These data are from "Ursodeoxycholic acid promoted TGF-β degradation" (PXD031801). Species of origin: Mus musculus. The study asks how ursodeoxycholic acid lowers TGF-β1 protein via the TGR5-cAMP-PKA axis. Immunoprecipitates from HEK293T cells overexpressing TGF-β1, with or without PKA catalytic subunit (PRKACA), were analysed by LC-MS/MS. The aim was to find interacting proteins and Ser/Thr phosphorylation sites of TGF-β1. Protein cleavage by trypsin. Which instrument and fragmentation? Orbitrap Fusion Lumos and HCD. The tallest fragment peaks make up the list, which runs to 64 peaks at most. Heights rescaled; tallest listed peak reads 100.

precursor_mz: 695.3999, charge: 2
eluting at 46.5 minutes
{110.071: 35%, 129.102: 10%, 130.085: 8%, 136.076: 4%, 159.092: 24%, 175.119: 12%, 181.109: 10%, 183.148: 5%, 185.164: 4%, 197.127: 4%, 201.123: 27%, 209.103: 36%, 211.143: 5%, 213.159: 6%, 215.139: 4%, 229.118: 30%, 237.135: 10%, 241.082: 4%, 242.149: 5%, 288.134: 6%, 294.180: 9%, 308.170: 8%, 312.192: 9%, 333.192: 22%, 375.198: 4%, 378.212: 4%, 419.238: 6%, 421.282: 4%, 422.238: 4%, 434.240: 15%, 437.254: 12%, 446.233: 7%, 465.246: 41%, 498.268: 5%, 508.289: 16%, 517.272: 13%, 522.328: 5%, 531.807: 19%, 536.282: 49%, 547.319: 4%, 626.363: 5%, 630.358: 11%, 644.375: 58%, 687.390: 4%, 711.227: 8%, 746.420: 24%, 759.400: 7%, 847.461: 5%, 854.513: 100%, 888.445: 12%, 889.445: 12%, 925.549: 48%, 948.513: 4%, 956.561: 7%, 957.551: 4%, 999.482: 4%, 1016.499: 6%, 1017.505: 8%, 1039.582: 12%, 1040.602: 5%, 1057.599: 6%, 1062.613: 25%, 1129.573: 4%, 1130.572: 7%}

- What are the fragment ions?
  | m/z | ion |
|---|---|
| 333.192 | y2 |
| 434.240 | y3 |
| 547.319 | y4 |
| 644.375 | y5 |
| 854.513 | y7 |
| 925.549 | y8 |
| 1062.613 | y9 |
| 531.807 | y9(2+) |
| 229.118 | b2 |
| 465.246 | b4 |
| 536.282 | b5 |
| 746.420 | b7 |
| 422.238 | b8(2+) |
| 956.561 | b9 |
| 1057.599 | b10 |
| 129.102 | y1-18 |
| 130.085 | y1-17 |
| 626.363 | y5-18 |
| 308.170 | b6-18(2+) |
| 1039.582 | b10-18 |
| 201.123 | a2 |
| 508.289 | a5 |
| 181.109 | internal-HA-28 |
| 183.148 | internal-PL-28 |
| 185.164 | internal-LV-28 |
| 197.127 | internal-LT-18 |
| 209.103 | internal-HA |
| 211.143 | internal-PL |
| 213.159 | internal-LV |
| 215.139 | internal-LT |
| 237.135 | internal-VH |
| 288.134 | internal-TW |
| 294.180 | internal-PLT-18 |
| 312.192 | internal-PLT |
| 419.238 | internal-HAPL |
| 421.282 | internal-PLPL |
| 498.268 | internal-PLTW |
| 522.328 | internal-PLPLT |
| 110.071 | Imm-H |
| 159.092 | Imm-W |

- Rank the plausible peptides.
  DLVHAPLPLTWK
Reliability: confident
Runners-up: none

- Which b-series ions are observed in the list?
  b2, b4, b5, b7, b8, b9 and b10.